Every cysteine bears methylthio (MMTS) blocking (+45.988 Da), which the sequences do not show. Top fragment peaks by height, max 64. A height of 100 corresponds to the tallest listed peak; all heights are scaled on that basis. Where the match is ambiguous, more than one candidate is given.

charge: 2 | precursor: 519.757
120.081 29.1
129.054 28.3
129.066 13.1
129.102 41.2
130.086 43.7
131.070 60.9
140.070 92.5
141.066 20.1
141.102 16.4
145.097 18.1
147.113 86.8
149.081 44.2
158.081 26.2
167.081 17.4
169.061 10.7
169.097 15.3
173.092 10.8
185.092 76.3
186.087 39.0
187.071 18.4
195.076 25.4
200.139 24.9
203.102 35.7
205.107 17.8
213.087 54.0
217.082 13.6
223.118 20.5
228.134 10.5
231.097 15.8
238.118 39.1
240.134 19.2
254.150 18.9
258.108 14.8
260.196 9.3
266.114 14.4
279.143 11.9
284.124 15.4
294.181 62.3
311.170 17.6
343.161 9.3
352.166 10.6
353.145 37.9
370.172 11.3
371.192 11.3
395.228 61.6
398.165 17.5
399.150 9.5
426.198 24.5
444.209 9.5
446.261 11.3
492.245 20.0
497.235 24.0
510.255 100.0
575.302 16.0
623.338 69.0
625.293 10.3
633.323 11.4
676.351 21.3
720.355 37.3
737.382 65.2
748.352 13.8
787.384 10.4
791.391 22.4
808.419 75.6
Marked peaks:
147.113 y1 +K
294.181 y2 +F
395.228 y3 +T
510.255 y4 +D
623.338 y5 +I
737.382 y6 +N
808.419 y7 +A
231.097 b2 +ET
129.102 y1-H2O
130.086 y1-NH3
492.245 y4-H2O
720.355 y6-NH3
791.391 y7-NH3
213.087 b2-H2O
284.124 b3-H2O
398.165 b4-H2O
399.150 b4-NH3
203.102 a2
145.097 internal TA-CO
173.092 internal TA
186.087 internal AN
200.139 internal NI-CO
217.082 internal DT
228.134 internal NI
343.161 internal NID
444.209 internal NIDT
120.081 immonium F
Sequences that fit: {"ETANIDTFK": "very high, 99%"}
Theoretical neutral mass: 1037.5029 Da
Bonds covered: 7 of 8
Order not fixed by the main ion series: E1-T2

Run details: Taxon: Marchantia polymorpha. enzyme=trypsin. Data were collected with HCD fragmentation on Orbitrap Exploris 480.